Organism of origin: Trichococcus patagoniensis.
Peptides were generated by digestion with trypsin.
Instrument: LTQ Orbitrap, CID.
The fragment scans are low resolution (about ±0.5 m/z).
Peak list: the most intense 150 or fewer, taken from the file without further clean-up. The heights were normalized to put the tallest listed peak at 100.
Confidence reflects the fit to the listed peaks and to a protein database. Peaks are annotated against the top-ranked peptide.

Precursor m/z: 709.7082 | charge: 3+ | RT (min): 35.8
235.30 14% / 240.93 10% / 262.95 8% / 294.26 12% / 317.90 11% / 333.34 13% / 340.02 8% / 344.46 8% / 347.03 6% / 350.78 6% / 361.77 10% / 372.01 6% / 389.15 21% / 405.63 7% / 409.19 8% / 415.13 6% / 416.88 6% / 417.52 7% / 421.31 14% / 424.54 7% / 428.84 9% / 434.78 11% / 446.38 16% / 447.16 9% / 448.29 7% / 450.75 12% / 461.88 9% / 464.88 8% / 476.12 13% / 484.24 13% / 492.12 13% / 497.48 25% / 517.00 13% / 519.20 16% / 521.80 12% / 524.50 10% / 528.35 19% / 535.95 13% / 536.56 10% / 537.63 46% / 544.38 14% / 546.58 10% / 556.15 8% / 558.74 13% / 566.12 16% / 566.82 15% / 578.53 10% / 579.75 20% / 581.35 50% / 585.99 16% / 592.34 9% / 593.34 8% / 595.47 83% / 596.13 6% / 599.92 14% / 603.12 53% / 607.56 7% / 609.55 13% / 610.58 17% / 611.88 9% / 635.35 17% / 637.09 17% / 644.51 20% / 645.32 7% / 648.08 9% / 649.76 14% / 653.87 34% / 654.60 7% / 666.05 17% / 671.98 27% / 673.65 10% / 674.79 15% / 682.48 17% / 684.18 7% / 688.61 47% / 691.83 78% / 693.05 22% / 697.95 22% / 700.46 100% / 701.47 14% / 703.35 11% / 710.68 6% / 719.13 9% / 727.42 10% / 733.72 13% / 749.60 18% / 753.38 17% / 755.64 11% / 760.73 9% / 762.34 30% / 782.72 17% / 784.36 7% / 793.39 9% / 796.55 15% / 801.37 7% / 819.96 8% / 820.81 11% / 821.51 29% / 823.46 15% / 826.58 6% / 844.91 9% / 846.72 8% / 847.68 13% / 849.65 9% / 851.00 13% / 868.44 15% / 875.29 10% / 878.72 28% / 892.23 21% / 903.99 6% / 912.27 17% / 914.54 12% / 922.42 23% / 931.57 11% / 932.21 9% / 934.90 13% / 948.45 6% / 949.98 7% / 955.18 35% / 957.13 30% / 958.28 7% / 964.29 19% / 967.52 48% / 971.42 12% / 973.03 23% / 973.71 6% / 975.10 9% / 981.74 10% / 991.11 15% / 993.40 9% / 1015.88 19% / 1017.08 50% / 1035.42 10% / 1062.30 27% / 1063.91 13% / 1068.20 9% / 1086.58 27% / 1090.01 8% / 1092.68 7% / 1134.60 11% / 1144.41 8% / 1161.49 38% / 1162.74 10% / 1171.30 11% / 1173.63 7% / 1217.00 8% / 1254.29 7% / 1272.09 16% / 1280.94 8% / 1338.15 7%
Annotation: 821.51 (y7), 922.42 (y8), 1035.42 (y9), 1134.60 (y10), 635.35 (b6), 793.39 (b8), 993.40 (b10), 497.48 (b10²⁺), 1092.68 (b11), 603.12 (b12²⁺), 653.87 (b13²⁺), 955.18 (b18²⁺), 991.11 (b19²⁺)
Putative peptide: SAAKNYASVTVLTDPIDYAK
Certainty: confident, 98%
Modified residues: none
Monoisotopic mass: 2126.0895 Da
Protein: Bifunctional purine biosynthesis protein PurH (purH, A0A2T5III6)
Residues the ladder does not order: S1-Y6, A7-S8, V9-T10, D14-Y18